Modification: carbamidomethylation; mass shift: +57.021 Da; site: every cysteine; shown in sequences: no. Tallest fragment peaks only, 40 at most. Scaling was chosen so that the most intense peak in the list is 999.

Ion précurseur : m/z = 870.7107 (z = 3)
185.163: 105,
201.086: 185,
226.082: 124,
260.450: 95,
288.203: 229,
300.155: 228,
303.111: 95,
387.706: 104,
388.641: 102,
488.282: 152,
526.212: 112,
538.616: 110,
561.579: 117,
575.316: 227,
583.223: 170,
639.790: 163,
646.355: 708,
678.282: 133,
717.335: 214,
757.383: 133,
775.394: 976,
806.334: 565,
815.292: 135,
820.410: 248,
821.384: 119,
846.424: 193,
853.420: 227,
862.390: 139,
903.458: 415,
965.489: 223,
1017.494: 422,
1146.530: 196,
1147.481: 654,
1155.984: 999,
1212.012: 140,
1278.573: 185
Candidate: VAEPAENEHDEQDENGAEASAELR, probable
Precursor error: -0.4 ppm
Matched intensity: 64%
Bonds covered: 10 of 23
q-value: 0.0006
Protein: Moesin (Msn, P26041)
Organism: Mus musculus
Precursor neutral mass: 2609.110 Da
Cleavage: one end was not made by the enzyme
Matched peaks:
185.163: 105 unassigned,
201.086: 185 int. AE,
226.082: 124 unassigned,
260.450: 95 unassigned,
288.203: 229 y2,
300.155: 228 b3,
303.111: 95 unassigned,
387.706: 104 unassigned,
388.641: 102 unassigned,
488.282: 152 y4,
526.212: 112 unassigned,
538.616: 110 unassigned,
561.579: 117 unassigned,
575.316: 227 y5,
583.223: 170 unassigned,
639.790: 163 unassigned,
646.355: 708 y6,
678.282: 133 int. PAENEH,
717.335: 214 unassigned,
757.383: 133 y7-H2O,
775.394: 976 y7,
806.334: 565 unassigned,
815.292: 135 unassigned,
820.410: 248 unassigned,
821.384: 119 unassigned,
846.424: 193 y8,
853.420: 227 unassigned,
862.390: 139 unassigned,
903.458: 415 y9,
965.489: 223 unassigned,
1017.494: 422 y10,
1146.530: 196 y11,
1147.481: 654 y21-NH3++,
1155.984: 999 y21++,
1212.012: 140 y22-NH3++,
1278.573: 185 unassigned

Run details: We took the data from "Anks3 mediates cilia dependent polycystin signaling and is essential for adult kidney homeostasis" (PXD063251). The sample originates from Mus musculus. The sample: strain: Pkd1 flox/flox; Pax8rtTA; TetOCre; material: primary kidney cell culture; extract: anti-Anks3 immunoprecipitate, 75 kDa gel band. Digested with trypsin. The peptides were measured on Q Exactive Plus.